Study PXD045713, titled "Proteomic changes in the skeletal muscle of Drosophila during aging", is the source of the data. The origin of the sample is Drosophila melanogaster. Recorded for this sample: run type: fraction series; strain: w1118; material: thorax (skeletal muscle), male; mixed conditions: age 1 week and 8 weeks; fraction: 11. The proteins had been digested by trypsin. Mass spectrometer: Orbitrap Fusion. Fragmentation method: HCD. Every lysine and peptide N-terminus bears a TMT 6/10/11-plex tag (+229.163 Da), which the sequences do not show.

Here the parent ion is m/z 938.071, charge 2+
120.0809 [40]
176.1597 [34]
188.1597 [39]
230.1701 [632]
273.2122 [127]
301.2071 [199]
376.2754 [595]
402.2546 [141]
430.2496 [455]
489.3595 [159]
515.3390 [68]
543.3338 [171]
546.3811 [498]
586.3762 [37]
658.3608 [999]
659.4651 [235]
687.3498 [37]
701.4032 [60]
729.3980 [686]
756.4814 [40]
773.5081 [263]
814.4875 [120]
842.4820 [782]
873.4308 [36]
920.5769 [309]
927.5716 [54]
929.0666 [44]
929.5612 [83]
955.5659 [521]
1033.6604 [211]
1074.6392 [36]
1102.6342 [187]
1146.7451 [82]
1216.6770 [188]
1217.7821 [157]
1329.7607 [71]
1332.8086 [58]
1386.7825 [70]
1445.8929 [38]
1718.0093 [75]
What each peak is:
ion	m/z
imm F	120.0809
cleaved tag	230.1701
a1	273.2122
b1	301.2071
y1	376.2754
a2	402.2546
b2	430.2496
y2	489.3595
a3	515.3390
b3	543.3338
y3	546.3811
b4	658.3608
y4	659.4651
a5	701.4032
b5	729.3980
y5-NH3	756.4814
y5	773.5081
a6	814.4875
b6	842.4820
y6	920.5769
a7	927.5716
precursor-H2O²⁺	929.0666
precursor-NH3²⁺	929.5612
b7	955.5659
y7	1033.6604
a8	1074.6392
b8	1102.6342
y8	1146.7451
b9	1216.6770
y9	1217.7821
b10	1329.7607
y10	1332.8086
b11	1386.7825
y11	1445.8929
Peptide: AELDALLFNLGIK (prob. 99%)
Theoretical neutral mass: 1874.1283 Da; Backbone bonds with an ion: 12 of 12; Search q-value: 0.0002; Protein's organism: Drosophila melanogaster; Neutral mass: 1874.127 Da